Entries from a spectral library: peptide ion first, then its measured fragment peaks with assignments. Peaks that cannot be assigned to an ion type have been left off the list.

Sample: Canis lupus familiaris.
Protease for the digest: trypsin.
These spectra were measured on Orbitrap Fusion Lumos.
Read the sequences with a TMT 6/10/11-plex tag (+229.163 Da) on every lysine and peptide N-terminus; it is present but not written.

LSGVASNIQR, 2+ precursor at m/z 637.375
* 158.092 / 0.04 [y1-NH3]
* 175.119 / 0.40 [y1]
* 230.170 / 1.00 [whole tag]
* 286.151 / 0.13 [y2-NH3]
* 303.177 / 0.06 [y2]
* 315.259 / 0.20 [a1]
* 343.254 / 0.27 [b1]
* 399.235 / 0.06 [y3-NH3]
* 430.286 / 0.10 [b2]
* 487.308 / 0.14 [b3]
* 513.280 / 0.07 [y4-NH3]
* 558.382 / 0.08 [a4]
* 586.377 / 0.28 [b4]
* 600.313 / 0.04 [y5-NH3]
* 617.338 / 0.04 [y5]
* 657.415 / 0.28 [b5]
* 688.373 / 0.09 [y6]
* 726.437 / 0.07 [b6-H2O]
* 744.447 / 0.20 [b6]
* 787.438 / 0.06 [y7]
* 830.493 / 0.09 [a7]
* 840.476 / 0.08 [b7-H2O]
* 858.489 / 0.51 [b7]
* 931.496 / 0.59 [y9]
* 971.569 / 0.14 [b8]
* 1099.628 / 0.08 [b9]
Confidence: very high

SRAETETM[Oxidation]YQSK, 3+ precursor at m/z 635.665
* 136.075 / 0.27 [imm. Y]
* 230.169 / 0.74 [whole tag]
* 317.201 / 0.08 [b1]
* 337.195 / 0.09 [b4^2+]
* 376.275 / 0.64 [y1]
* 452.240 / 0.22 [b6^2+]
* 463.307 / 1.00 [y2]
* 493.759 / 0.13 [b7-H2O^2+]
* 574.340 / 0.25 [y3-NH3]
* 576.281 / 0.31 [b8^2+]
* 591.366 / 0.64 [y3]
* 629.991 / 0.17 [parent-NH3^3+]
* 656.357 / 0.18 [b4-NH3]
* 754.429 / 0.48 [y4]
* 757.404 / 0.10 [b5-NH3]
* 837.465 / 0.15 [y5-CH4SO]
* 886.449 / 0.18 [b6-NH3]
* 903.472 / 0.21 [b6]
* 938.518 / 0.09 [y6-CH4SO]
* 986.509 / 0.09 [b7-H2O]
* 1004.521 / 0.49 [b7]
* 1087.556 / 0.54 [b8-CH4SO]
* 1151.548 / 0.08 [b8]
* 1250.621 / 0.21 [b9-CH4SO]
* 1378.676 / 0.18 [b10-CH4SO]
Confidence: very high

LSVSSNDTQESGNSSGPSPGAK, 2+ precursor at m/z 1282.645
* 230.170 / 0.57 [whole tag]
* 315.259 / 0.18 [a1]
* 343.254 / 0.26 [b1]
* 376.276 / 0.40 [y1]
* 430.286 / 0.29 [b2]
* 447.313 / 0.16 [y2]
* 501.362 / 0.12 [a3]
* 504.334 / 0.09 [y3]
* 511.347 / 0.07 [b3-H2O]
* 529.355 / 0.22 [b3]
* 601.387 / 1.00 [y4]
* 616.387 / 0.15 [b4]
* 785.471 / 0.11 [y6]
* 817.459 / 0.08 [b6]
* 842.494 / 0.25 [y7]
* 929.530 / 0.13 [y8]
* 932.490 / 0.39 [b7]
* 1016.561 / 0.09 [y9]
* 1033.542 / 0.11 [b8]
* 1161.591 / 0.09 [b9]
* 1187.619 / 0.07 [y11]
* 1290.636 / 0.11 [b10]
Confidence: very high

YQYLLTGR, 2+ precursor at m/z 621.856
* 112.087 / 0.07 [imm. R-NH3]
* 136.075 / 0.19 [imm. Y]
* 157.108 / 0.04 [y1-H2O]
* 158.092 / 0.22 [y1-NH3]
* 175.119 / 0.42 [y1]
* 215.114 / 0.15 [y2-NH3]
* 215.140 / 0.04 [int(LT)]
* 230.170 / 0.86 [whole tag]
* 232.140 / 0.12 [y2]
* 292.130 / 0.14 [int(QY)]
* 316.161 / 0.21 [y3-NH3]
* 333.188 / 0.16 [y3]
* 365.238 / 0.21 [a1]
* 393.233 / 0.35 [b1]
* 405.214 / 0.06 [int(QYL)]
* 429.245 / 0.05 [y4-NH3]
* 446.273 / 0.13 [y4]
* 493.298 / 0.08 [a2]
* 521.292 / 0.61 [b2]
* 559.357 / 0.15 [y5]
* 656.361 / 0.20 [a3]
* 684.357 / 1.00 [b3]
* 722.421 / 0.26 [y6]
* 769.443 / 0.15 [a4]
* 797.440 / 0.89 [b4]
* 850.480 / 0.38 [y7]
* 882.529 / 0.06 [a5]
* 910.524 / 0.42 [b5]
* 1011.573 / 0.11 [b6]
* 1050.587 / 0.04 [b7-H2O]
Confidence: very high

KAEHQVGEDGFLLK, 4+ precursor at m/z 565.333
* 120.080 / 0.36 [imm. F]
* 230.170 / 0.25 [whole tag]
* 308.859 / 0.05 [b4^3+]
* 376.276 / 1.00 [y1]
* 446.590 / 0.08 [b8^3+]
* 484.933 / 0.09 [b9^3+]
* 489.360 / 0.99 [y2]
* 602.445 / 0.35 [y3]
* 669.383 / 0.25 [b8^2+]
* 787.507 / 0.20 [b3]
* 896.572 / 0.16 [a4]
* 924.568 / 0.58 [b4]
* 1052.625 / 0.71 [b5]
* 1151.695 / 0.22 [b6]
* 1208.719 / 0.15 [b7]
* 1452.784 / 0.38 [b9]
* 1491.798 / 0.05 [b10-H2O]
* 1509.806 / 0.85 [b10]
* 1628.883 / 0.45 [a11]
* 1656.876 / 0.18 [b11]
Confidence: very high

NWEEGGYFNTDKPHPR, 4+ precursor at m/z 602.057
* 102.055 / 0.11 [imm. E]
* 120.081 / 0.23 [imm. F]
* 136.076 / 0.61 [imm. Y]
* 159.092 / 0.09 [imm. W]
* 175.119 / 0.09 [y1]
* 230.170 / 0.44 [whole tag]
* 235.119 / 0.05 [int(PH)]
* 253.645 / 0.03 [y4^2+]
* 255.145 / 0.09 [y2-NH3]
* 262.119 / 0.03 [int(FN)]
* 272.172 / 0.20 [y2]
* 316.219 / 0.06 [a1]
* 344.214 / 0.45 [b1]
* 455.319 / 0.05 [int(KP)]
* 502.298 / 0.29 [a2]
* 506.284 / 0.22 [y4]
* 530.291 / 0.51 [b2]
* 631.341 / 0.12 [a3]
* 659.336 / 0.50 [b3]
* 688.383 / 0.04 [int(NTDK)]
* 760.383 / 0.04 [a4]
* 788.379 / 0.16 [b4]
* 845.402 / 0.12 [b5]
* 863.543 / 1.00 [y5]
* 884.412 / 0.06 [b6-H2O]
* 902.422 / 0.46 [b6]
* 978.571 / 0.19 [y6]
* 1037.492 / 0.08 [a7]
* 1047.475 / 0.04 [b7-H2O]
* 1065.486 / 0.13 [b7]
* 1079.618 / 0.29 [y7]
* 1176.638 / 0.15 [y8-NH3]
* 1193.662 / 0.68 [y8]
* 1323.708 / 0.13 [y9-NH3]
* 1340.729 / 0.55 [y9]
* 1503.794 / 0.10 [y10]
* 1560.813 / 0.14 [y11]
* 1600.817 / 0.08 [y12-NH3]
* 1617.836 / 0.35 [y12]
* 1728.866 / 0.04 [y13-H2O]
* 1746.879 / 0.11 [y13]
Confidence: very high